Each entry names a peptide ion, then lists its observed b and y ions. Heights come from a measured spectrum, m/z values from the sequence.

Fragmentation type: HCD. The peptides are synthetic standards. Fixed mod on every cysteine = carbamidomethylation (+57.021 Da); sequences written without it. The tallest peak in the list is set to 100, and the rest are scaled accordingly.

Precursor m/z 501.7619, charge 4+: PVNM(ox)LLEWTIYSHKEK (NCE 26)
x=147.1128 y=7 y1
x=197.1284 y=1 b2
x=276.1554 y=2 y2
x=311.1714 y=12 b3
x=396.2060 y=11 y6++
x=397.8767 y=3 y9+++
x=404.2504 y=3 y3
x=452.7480 y=14 y7++
x=458.2068 y=61 b4
x=478.5856 y=2 y11+++
x=503.2718 y=50 y8++
x=541.3093 y=2 y4
x=571.2908 y=97 b5
x=596.3115 y=83 y9++
x=619.9783 y=5 b15+++
x=628.3413 y=12 y5
x=660.8328 y=100 y10++
x=684.3749 y=20 b6
x=717.3748 y=29 y11++
x=791.4046 y=25 y6
x=813.4175 y=16 b7
x=904.4887 y=11 y7
x=1005.5364 y=10 y8

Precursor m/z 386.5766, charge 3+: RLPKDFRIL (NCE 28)
x=132.1019 y=15 y1
x=184.1263 y=1 b3++
x=245.1860 y=1 y2
x=248.1737 y=6 b4++
x=270.1924 y=100 b2
x=274.6814 y=1 y4++
x=305.6872 y=22 b5++
x=332.1949 y=1 y5++
x=367.2452 y=8 b3
x=379.2214 y=2 b6++
x=396.2423 y=1 y6++
x=401.2871 y=12 y3
x=444.7687 y=3 y7++
x=457.2720 y=11 b7++
x=495.3402 y=11 b4
x=513.8140 y=2 b8++
x=548.3555 y=72 y4
x=610.3671 y=4 b5
x=663.3824 y=94 y5
x=757.4355 y=1 b6
x=791.4774 y=9 y6
x=888.5302 y=2 y7

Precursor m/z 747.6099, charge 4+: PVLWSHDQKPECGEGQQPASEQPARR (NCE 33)
x=175.1190 y=16 y1
x=197.1284 y=72 b2
x=310.2125 y=38 b3
x=314.1879 y=6 y5++
x=496.2918 y=6 b4
x=499.3099 y=4 y4
x=506.2701 y=19 y9++
x=546.2853 y=6 b9++
x=570.2994 y=5 y10++
x=583.3239 y=6 b5
x=632.9587 y=23 y17+++
x=634.3287 y=5 y11++
x=662.8395 y=20 y12++
x=675.6570 y=5 y18+++
x=718.3433 y=5 y19+++
x=739.3483 y=11 b12++
x=755.8715 y=22 y14++
x=802.3719 y=26 y21+++
x=831.3826 y=44 y22+++
x=832.3803 y=28 b14++
x=835.4097 y=13 b7
x=835.8868 y=36 y15++
x=893.4090 y=44 y23+++
x=900.4081 y=14 y16++
x=931.1037 y=36 y24+++
x=948.9345 y=100 y17++
x=964.1265 y=5 y25+++
x=1012.9820 y=13 y18++
x=1077.0112 y=10 y19++
x=1091.5632 y=6 b9
x=1134.5248 y=13 y20++
x=1246.5702 y=5 y22++